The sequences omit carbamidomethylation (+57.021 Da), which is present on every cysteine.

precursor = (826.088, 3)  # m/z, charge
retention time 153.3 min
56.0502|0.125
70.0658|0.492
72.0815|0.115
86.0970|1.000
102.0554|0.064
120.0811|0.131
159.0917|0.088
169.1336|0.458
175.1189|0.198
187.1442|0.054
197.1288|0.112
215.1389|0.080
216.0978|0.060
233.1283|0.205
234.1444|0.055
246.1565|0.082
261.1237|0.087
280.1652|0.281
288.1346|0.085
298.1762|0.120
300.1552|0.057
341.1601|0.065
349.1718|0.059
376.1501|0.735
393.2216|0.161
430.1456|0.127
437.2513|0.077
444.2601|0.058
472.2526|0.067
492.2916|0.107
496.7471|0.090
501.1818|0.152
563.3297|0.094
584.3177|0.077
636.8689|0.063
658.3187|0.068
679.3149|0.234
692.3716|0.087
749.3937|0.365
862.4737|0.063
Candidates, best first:
* WTAIDALDNGM[Oxidation]PVTLIGEAVFAR, probability 99%
Mods: oxidation on M11 | Chemical formula: C111H174N28O34S | Calculated monoisotopic mass: 2475.2468 Da | Share of listed intensity explained: 69% | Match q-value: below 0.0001 | Protein match: 6-phosphogluconate dehydrogenase, decarboxylating (CNAG_07561, J9VI11) | Species: Cryptococcus neoformans | Order not shown by the fragments: W1-T2, A3-I4, D5-A6, L7-M11, P12-L15
Fragment assignments: immonium L/I = 86.0970, immonium P = 70.0658, internal PV-CO = 169.1336, y7 = 749.3937, internal PVT-H2O = 280.1652, y1 = 175.1189, y3 = 393.2216, immonium F = 120.0811, internal PVT = 298.1762, immonium V = 72.0815, internal PV = 197.1288, y4 = 492.2916, y5 = 563.3297, immonium W = 159.0917, y6 = 692.3716, b2 = 288.1346, y2 = 246.1565, internal TL = 215.1389, b6 = 658.3187, b4 = 472.2526, b3-H2O = 341.1601, immonium E = 102.0554, y12 2+ = 636.8689, y8 = 862.4737, a4 = 444.2601, internal AID = 300.1552, internal TL-CO = 187.1442

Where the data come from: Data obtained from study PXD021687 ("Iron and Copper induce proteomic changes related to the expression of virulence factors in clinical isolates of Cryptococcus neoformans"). Organism: Cryptococcus neoformans VNI. Conditions of this sample: strain: clinical isolate 2807 (VNI); material: cytoplasmic protein extract of yeast cells; medium: minimal medium. Protein digestion was performed with trypsin. Instrument of acquisition: Q Exactive HF.